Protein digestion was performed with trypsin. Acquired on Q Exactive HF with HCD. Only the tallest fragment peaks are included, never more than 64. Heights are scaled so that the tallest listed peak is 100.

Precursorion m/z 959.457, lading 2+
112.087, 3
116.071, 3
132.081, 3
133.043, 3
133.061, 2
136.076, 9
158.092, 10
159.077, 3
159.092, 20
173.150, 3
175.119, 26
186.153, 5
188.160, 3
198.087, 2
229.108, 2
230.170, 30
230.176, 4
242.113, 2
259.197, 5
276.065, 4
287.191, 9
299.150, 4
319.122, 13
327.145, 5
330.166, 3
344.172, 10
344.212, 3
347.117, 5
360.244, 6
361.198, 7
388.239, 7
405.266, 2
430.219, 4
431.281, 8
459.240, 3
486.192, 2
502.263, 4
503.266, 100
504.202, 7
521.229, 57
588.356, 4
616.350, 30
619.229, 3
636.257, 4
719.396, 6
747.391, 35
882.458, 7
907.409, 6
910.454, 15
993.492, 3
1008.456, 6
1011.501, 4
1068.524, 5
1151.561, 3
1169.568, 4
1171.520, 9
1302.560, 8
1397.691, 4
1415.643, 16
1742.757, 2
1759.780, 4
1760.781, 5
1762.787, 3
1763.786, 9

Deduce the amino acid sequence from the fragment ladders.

Precursor record: m/z 959.457 | charge 2+ | neutral mass 1916.899 Da.

The y ladder begins at 19.018 (water plus a proton) and is read from the C-terminus:
y1 175.119: +156.101 = R
y2 361.198: +186.079 = W
y3 521.229: +160.031 = C(+57.02)
y4 636.257: +115.028 = D
y ion 907.409: +271.152 = an open gap
y ion 1008.456: +101.047 = T
y ion 1171.520: +163.064 = Y
y ion 1302.560: +131.040 = M
y ion 1415.643: +113.083 = L/I
Subtract the last y ion from the whole peptide (MH+): 502.26 = maybe C(+57.02) + L/I, or S + W, after taking off the terminal +229.16; order not shown

The b series goes from the N-terminus, and its starting value is a proton (1.007):
b1 287.191: +286.184 = G with the terminal +229.16
b2 388.239: +101.048 = T
b3 503.266: +115.027 = D
b4 616.350: +113.084 = L/I
b5 747.391: +131.041 = M
b6 910.454: +163.063 = Y
b7 1011.501: +101.047 = T
b8 1068.524: +57.023 = G
b9 1169.568: +101.044 = T
b11 1397.691: +228.123 = maybe D + L/I, or E + V; order not shown
Spacing between the final b ion and MH+ minus water: 502.21 = an open gap

Joining the ladders at b 1169.568 and y 636.257: 113.09 = L/I

matched_peptide = [+229.1629]-GTDIMYTGTLDC[+57.0215]WR; calculated_mass = 1916.896 Da. Note that the steps do not separate L from I.

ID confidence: very strong
Assignments: 112.087 is imm(R-NH3) | 133.043 is imm(C(cam)) | 136.076 is imm(Y) | 158.092 is y1-NH3 | 159.077 is internal TG | 159.092 is imm(W) | 175.119 is y1 | 230.170 is intact tag | 259.197 is a1 | 276.065 is internal DC[+57.0215] | 287.191 is b1 | 319.122 is internal C[+57.0215]W-CO | 330.166 is internal TDI | 344.172 is y2-NH3 | 347.117 is internal C[+57.0215]W | 360.244 is a2 | 361.198 is y2 | 388.239 is b2 | 503.266 is b3 | 504.202 is y3-NH3 | 521.229 is y3 | 588.356 is a4 | 616.350 is b4 | 619.229 is y4-NH3 | 636.257 is y4 | 719.396 is a5 | 747.391 is b5 | 882.458 is a6 | 907.409 is y7 | 910.454 is b6 | 993.492 is b7-H2O | 1008.456 is y8 | 1011.501 is b7 | 1068.524 is b8 | 1151.561 is b9-H2O | 1169.568 is b9 | 1171.520 is y9 | 1302.560 is y10 | 1397.691 is b11 | 1415.643 is y11